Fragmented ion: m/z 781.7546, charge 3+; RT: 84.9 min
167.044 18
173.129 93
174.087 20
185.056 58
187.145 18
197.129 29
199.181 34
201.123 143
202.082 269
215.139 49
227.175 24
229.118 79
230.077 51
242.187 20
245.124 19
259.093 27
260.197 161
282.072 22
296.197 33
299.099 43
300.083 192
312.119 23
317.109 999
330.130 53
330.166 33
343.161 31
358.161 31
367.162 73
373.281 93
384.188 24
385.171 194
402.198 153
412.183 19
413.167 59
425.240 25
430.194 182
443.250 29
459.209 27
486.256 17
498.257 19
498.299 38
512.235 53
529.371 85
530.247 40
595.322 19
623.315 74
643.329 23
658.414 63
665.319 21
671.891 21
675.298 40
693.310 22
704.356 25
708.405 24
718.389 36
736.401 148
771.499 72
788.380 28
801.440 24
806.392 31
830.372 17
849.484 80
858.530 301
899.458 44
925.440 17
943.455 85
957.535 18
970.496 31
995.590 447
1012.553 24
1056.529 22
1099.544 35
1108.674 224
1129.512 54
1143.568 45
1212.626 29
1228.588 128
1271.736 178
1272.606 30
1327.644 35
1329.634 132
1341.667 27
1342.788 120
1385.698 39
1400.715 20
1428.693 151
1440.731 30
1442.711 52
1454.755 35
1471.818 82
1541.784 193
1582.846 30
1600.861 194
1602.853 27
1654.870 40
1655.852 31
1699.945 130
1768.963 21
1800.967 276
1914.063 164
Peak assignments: 317.109: b(3), 995.590: y(9), 858.530: y(8), 1800.967: y(16), 202.082: b(2), 1108.674: y(10), 1600.861: y(14), 300.083: b(3)-NH3, 430.194: b(4), 1271.736: y(11), 1914.063: y(17), 260.197: y(2), 402.198: a(4), 201.123: internal TV, 173.129: internal TV-CO, 373.281: y(3), 529.371: y(5), 1471.818: y(13), 229.118: internal DI, 771.499: y(7), 658.414: y(6), 413.167: b(4)-NH3, 185.056: b(2)-NH3, 330.130: internal EEA, 230.077: internal ND, 215.139: internal IT, 299.099: b(3)-H2O, 498.299: y(9)^2, 199.181: internal II-CO, 330.166: internal TVE, 343.161: internal NDI, 358.161: internal VEE, 1582.846: y(14)-H2O, 443.250: internal DIIT, 197.129: internal IT-H2O, 459.209: internal TVEE, 259.093: internal EE, 227.175: internal II, 312.119: internal EEA-H2O, 671.891: y(12)^2, 242.187: y(2)-H2O, 174.087: a(2), 412.183: b(4)-H2O, 187.145: y(3)^2, 957.535: y(17)^2
Proposed sequence: SNDIITVEEAYLHSIEGVIIK
Estimated probability: 0.99
PTMs: none | Formula: C105H171N25O35 | Theoretical neutral mass: 2342.2369 Da | Mass error: +2.1 ppm | Matched intensity: 65% | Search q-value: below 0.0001 | Residues whose order the peaks leave open: S1-N2, T6-V7, G17-V18, I20-K21

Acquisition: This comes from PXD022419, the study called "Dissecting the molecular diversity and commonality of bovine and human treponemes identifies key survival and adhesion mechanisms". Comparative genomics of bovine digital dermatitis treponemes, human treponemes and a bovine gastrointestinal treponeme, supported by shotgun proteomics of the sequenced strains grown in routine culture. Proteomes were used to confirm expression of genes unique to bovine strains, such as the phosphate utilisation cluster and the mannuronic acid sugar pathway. Conditions of this sample: organism: Treponema phagedenis; material: cell pellet. Digestion was done with trypsin. For these measurements the instrument was Q Exactive.